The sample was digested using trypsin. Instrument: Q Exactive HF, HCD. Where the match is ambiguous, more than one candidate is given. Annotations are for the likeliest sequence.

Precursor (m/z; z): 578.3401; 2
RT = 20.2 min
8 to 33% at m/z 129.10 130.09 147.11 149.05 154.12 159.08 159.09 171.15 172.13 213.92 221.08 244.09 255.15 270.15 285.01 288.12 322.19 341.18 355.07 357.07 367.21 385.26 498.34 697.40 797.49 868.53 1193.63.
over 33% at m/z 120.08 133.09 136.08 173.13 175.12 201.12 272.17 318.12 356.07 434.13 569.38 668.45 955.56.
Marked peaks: 173.13: a2; 955.56: y9; 569.38: y5; 668.45: y6; 201.12: b2; 175.12: y1; 272.17: y2; 797.49: y7; 868.53: y8; 385.26: y3; 498.34: y4; 159.08: internal SA; 255.15: y2-NH3; 288.12: internal SAE; 270.15: b3-H2O; 341.18: b4-H2O
Leading candidate: SLSAEVAIIPR
Conf.: very strong
Next best: none
PTMs: none; Molecular formula: C51H90N14O16; Monoisotopic mass: 1154.6659 Da; Precursor error: -0.2 ppm